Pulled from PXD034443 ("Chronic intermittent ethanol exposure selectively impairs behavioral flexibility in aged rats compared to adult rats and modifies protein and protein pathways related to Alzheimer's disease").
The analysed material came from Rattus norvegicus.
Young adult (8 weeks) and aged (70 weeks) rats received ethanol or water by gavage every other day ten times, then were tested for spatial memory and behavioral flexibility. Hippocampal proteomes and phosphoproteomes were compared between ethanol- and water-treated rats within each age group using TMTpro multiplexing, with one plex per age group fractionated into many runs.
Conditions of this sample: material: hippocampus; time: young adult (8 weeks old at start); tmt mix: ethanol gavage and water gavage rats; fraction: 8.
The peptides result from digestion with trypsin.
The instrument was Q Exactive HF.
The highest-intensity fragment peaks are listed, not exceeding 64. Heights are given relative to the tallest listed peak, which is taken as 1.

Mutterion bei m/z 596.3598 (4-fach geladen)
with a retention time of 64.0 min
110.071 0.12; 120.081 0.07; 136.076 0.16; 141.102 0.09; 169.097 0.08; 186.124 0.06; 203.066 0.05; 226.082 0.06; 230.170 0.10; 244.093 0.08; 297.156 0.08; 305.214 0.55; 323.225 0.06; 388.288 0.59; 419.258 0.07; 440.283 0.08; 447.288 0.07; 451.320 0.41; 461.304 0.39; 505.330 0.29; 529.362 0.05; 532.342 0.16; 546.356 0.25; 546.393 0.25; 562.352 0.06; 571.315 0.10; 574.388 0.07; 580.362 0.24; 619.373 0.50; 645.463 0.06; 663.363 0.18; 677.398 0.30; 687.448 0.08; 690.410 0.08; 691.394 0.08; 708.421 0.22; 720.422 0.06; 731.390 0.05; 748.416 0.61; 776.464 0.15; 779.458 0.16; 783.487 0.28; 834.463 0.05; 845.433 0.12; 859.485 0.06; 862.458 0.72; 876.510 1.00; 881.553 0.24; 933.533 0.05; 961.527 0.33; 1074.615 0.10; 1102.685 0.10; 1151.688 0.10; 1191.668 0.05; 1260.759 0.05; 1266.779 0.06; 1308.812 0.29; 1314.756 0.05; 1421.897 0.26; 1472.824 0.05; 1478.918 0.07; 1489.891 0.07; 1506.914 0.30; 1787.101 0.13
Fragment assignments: 141.102 int(PA-CO), 169.097 int(PA), 226.082 int(NE-H2O), 244.093 int(NE), 297.156 int(PAQ), 305.214 cleaved tag, 451.320 y1, 505.330 b2, 546.393 int(LK(tmtpro)), 562.352 y2-H2O, 580.362 y2, 619.373 b3, 645.463 int(VLK(tmtpro)), 690.410 y3-H2O, 691.394 y3-NH3, 708.421 y3, 720.422 a4, 731.390 b4-NH3, 748.416 b4, 779.458 y4, 834.463 a5, 845.433 b5-NH3, 859.485 y5-NH3, 862.458 b5, 876.510 y5, 933.533 a6, 961.527 b6, 1074.615 b7, 1308.812 y6, 1421.897 y7, 1478.918 a8, 1489.891 b8-NH3, 1506.914 b8
ID: (tmtpro)-SLNENVLK(tmtpro)PAQEK(tmtpro)
Match confidence: 99%
PTMs: a TMTpro tag on the N-terminus, a TMTpro tag on K8 and a TMTpro tag on K13; Formula: C87[13C]21H183N21[15N]6O31; Calculated mass: 2381.4100 Da; Precursor mass error: +0.0 ppm; Share of listed intensity explained: 64%; Cleavages seen: 11 of 12; Source protein: ADP-ribosylation factor GTPase-activating protein 1 (Arfgap1, Q62848); Taxon: Rattus norvegicus